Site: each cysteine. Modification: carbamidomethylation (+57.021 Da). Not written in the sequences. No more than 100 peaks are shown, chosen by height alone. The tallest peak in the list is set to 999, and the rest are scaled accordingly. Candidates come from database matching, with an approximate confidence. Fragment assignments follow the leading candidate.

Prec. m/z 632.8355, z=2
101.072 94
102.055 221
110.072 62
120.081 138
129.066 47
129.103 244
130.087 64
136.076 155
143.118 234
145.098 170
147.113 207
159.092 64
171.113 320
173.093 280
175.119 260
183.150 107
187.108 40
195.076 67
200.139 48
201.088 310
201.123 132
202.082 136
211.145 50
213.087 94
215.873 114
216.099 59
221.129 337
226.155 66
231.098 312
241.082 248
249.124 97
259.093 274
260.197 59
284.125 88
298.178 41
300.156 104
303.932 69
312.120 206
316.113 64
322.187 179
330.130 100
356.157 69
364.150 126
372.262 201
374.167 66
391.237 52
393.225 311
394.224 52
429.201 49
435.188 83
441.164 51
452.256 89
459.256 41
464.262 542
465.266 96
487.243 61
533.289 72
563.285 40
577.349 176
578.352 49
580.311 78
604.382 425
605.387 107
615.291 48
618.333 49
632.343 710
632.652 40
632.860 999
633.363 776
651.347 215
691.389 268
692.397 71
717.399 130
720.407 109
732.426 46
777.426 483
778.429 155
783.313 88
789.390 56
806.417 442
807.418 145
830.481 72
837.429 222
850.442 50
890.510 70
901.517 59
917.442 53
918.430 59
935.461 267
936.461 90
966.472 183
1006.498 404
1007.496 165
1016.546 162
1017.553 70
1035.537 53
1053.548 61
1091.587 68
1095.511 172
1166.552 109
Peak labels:
  147.113 y1+
  372.262 y3+
  618.333 y5+
  717.399 y6+
  830.481 y7+
  901.517 y8+
  1016.546 y9+
  249.124 b2+
  364.150 b3+
  435.188 b4+
  129.103 y1-H2O+
  130.087 y1-NH3+
  221.129 a2+
  120.081 F immonium
  1017.553 y9+ 13C
Assignment: TFDAIVMDPKK
Confidence: strong, 90%
Chemical formula: C57H93N13O17S
Theoretical neutral mass: 1263.6533 Da
Precursor error: +2.5 ppm
Share of listed intensity explained: 13%
Backbone bonds with an ion: 7 of 10
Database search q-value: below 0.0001
Taxon: Mus musculus
Measured neutral mass: 1263.656 Da
Order taken from the database: T1-F2, M7-D8, P9-K10
Probably co-isolated: VAEEWAQGTFK, 2+, precursor 633.31. Ions: b2+ 171.113, b3+ 300.156, b4+ 429.201, y5+ 580.311, y6+ 651.347, y7+ 837.429, y8+ 966.472, y9+ 1095.511, y10+ 1166.552

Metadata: Sample species: Mus musculus. Sample conditions: genotype: wild type; health: healthy. Proteolysis was carried out with trypsin. The instrument in this experiment was Q Exactive HF-X; ions were fragmented by HCD.